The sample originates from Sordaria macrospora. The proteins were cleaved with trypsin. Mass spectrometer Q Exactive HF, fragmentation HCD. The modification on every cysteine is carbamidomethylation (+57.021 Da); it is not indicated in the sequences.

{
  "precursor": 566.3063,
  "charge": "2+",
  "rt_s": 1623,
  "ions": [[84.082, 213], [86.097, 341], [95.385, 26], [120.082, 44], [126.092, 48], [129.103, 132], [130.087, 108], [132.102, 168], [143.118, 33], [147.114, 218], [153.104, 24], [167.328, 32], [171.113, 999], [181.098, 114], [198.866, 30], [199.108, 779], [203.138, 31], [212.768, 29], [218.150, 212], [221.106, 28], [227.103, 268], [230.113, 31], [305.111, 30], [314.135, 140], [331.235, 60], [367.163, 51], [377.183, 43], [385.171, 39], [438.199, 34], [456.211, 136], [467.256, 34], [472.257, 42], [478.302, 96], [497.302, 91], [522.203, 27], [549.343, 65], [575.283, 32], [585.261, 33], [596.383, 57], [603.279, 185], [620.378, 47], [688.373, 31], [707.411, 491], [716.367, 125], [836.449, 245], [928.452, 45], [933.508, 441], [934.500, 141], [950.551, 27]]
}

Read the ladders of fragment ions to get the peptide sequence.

Precursor m/z 566.3063, charge 2+, neutral mass 1130.598 Da.

The y-ion series, read from the C-terminus, with a start of 19.018 (water plus a proton):
y1 147.114: +128.096 = K
y2 218.150: +71.036 = A
y3 331.235: +113.085 = L/I
y4 478.302: +147.067 = F
y5 549.343: +71.041 = A
y6 620.378: +71.035 = A
y7 707.411: +87.033 = S
y8 836.449: +129.038 = E
y9 933.508: +97.059 = P
Intact peptide (MH+) less the final y ion: 198.10 = maybe P + T; order not shown

Combined: [gap 198.10]PESAAFLAK. These steps give only the mass of each gap. L = Leu or Ile.

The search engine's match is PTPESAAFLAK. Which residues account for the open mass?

- PT: calculated 198.100, observed 198.10
Whole peptide: calculated 1130.597 Da, measured 1130.598.

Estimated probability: 0.99
Fragment matches: 147.114 y1, 218.150 y2, 331.235 y3, 478.302 y4, 549.343 y5, 620.378 y6, 707.411 y7, 836.449 y8, 933.508 y9, 467.256 y9^2, 199.108 b2, 129.103 y1-H2O, 130.087 y1-NH3, 181.098 b2-H2O, 171.113 a2, 227.103 internal-PE, 230.113 internal-SAA, 314.135 internal-PES, 377.183 internal-SAAF, 385.171 internal-PESA, 456.211 internal-PESAA, 603.279 internal-PESAAF, 84.082 imm(K-NH3), 86.097 imm(L/I), 120.082 imm(F)